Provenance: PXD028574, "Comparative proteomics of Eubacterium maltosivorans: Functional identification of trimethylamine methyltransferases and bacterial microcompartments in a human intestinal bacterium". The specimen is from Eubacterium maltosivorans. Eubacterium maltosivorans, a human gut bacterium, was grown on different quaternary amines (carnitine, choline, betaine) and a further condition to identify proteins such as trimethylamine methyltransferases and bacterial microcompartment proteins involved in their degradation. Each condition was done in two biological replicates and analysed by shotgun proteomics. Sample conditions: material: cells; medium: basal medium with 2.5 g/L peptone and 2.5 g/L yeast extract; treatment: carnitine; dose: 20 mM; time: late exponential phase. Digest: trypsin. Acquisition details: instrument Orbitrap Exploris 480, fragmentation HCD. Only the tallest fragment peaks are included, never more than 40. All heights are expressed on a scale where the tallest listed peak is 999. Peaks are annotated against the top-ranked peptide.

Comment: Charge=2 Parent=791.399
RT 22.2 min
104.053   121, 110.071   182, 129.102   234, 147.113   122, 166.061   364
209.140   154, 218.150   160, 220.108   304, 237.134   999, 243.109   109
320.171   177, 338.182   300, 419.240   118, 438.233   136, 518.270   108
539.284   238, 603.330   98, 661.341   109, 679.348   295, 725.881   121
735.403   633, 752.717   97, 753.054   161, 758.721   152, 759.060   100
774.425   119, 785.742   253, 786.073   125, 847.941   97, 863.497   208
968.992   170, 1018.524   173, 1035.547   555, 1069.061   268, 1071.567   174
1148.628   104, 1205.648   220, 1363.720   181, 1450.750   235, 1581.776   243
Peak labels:
m/z 147.113: y(1)
m/z 218.150: y(2)
m/z 438.233: y(4)
m/z 539.284: y(5)
m/z 735.403: y(7)
m/z 863.497: y(8)
m/z 1035.547: y(10)
m/z 1148.628: y(11)
m/z 1205.648: y(12)
m/z 603.330: y(12)^2
m/z 1363.720: y(14)
m/z 1450.750: y(15)
m/z 725.881: y(15)^2
m/z 129.102: y(1)-18
m/z 1018.524: y(10)-17
m/z 104.053: imm(M)
Possible sequences:
1. MSGTGIGDKPVTGYAK (prob. 0.99)
Molecular formula: C68H112N18O23S; Share of listed intensity explained: 41%; Source protein: Pyruvate kinase (pyk, A0A4P9C721); Residues: 474-489; Protein's organism: Eubacterium maltosivorans; Termini: one end was not made by the enzyme; Order taken from the database: G3-T4, G7-D8, P10-V11, G13-Y14